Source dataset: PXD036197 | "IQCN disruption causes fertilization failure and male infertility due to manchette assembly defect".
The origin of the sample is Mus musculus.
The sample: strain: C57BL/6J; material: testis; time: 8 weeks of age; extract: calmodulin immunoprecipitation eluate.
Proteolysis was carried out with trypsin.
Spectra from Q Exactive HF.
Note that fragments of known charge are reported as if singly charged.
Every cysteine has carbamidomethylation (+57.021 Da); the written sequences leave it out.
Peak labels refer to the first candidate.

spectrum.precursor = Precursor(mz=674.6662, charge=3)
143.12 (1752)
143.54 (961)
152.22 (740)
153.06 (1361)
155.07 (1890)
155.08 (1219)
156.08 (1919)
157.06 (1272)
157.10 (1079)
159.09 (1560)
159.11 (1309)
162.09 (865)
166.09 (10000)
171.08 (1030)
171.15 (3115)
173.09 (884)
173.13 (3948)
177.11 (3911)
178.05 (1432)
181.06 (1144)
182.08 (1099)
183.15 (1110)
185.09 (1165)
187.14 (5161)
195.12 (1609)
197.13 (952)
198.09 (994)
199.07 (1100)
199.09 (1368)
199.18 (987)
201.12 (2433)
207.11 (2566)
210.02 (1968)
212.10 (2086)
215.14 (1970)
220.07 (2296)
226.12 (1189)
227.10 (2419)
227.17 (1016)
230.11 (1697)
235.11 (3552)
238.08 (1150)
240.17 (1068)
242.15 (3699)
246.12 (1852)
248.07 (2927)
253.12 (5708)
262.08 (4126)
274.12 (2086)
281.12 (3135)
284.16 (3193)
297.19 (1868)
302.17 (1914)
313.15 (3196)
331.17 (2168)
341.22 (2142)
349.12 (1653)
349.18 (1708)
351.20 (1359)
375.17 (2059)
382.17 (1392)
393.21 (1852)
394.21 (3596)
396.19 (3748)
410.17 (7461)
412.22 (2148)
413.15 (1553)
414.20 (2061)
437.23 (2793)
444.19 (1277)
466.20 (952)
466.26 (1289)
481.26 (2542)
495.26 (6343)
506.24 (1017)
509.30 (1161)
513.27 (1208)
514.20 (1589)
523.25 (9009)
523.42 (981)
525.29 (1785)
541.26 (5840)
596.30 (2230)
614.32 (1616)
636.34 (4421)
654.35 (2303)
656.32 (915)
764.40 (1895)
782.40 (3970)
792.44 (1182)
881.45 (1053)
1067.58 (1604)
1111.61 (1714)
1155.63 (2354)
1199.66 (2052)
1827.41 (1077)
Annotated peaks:
| m/z | ion |
|---|---|
| 166.09 | y1 +F |
| 253.12 | y2 +S |
| 413.15 | y3 +C |
| 514.20 | y4 +T |
| 541.26 | b6 |
| 654.35 | b7 +L |
| 782.40 | b8 +Q |
| 235.11 | y2-H2O |
| 199.07 | b2-H2O |
| 410.17 | b5-H2O |
| 523.25 | b6-H2O |
| 636.34 | b7-H2O |
| 764.40 | b8-H2O |
| 513.27 | a6 |
| 212.10 | int(GPG) |
| 284.16 | int(TLS-H2O) |
| 302.17 | int(TLS) |
| 313.15 | int(QPS) |
| 349.12 | int(TCS) |
| 375.17 | int(LTC) |
| 414.20 | int(PSQT) |
| 614.32 | int(PSQTLS) |
Peptide matches:
1) ESGPGILQPSQTLSLTCSF | 0.90
Modifications: only the fixed ones
Calculated mass: 2020.9776 Da
Matched intensity: 36%
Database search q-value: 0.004
Termini: one end was not made by the enzyme
Order not fixed by the main ion series: E1-I6, P9-L15